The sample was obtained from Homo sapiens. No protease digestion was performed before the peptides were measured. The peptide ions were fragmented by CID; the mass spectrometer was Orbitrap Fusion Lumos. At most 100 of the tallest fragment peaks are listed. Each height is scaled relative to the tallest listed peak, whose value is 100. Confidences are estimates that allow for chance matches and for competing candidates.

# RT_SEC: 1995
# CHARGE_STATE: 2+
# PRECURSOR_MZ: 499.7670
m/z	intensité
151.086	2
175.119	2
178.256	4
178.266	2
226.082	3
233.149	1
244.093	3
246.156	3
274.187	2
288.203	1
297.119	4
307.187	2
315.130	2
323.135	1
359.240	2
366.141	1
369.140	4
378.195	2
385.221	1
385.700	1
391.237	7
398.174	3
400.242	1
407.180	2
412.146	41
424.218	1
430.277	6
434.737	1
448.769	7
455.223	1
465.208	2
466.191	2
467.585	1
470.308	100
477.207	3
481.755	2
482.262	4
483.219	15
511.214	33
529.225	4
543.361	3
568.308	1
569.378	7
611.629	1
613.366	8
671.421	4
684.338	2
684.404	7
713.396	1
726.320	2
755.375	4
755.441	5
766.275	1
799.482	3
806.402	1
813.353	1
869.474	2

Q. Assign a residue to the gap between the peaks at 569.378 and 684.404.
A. Between the peaks lies a gap of 115.026, matching aspartate (D), for which the residue mass is 115.027.

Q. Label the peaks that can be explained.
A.
175.12 → y1
226.08 → b2-H2O
244.09 → b2
274.19 → y2
297.12 → b3-H2O
315.13 → b3
412.15 → b4-H2O
470.31 → y4
511.21 → b5-H2O
529.23 → b5
569.38 → y5
684.40 → y6
755.44 → y7
806.40 → b8-H2O

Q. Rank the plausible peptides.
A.
1. ENADVPVVR (99%)

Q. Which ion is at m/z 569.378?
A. Ion y5 is the peak at m/z 569.378: the last 5 residues (VPVVR), charge 1+.

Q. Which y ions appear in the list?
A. y1, y2, y4, y5, y6 and y7.

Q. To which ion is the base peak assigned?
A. That peak, m/z 470.308, is y4: the last 4 residues (PVVR), charge 1+.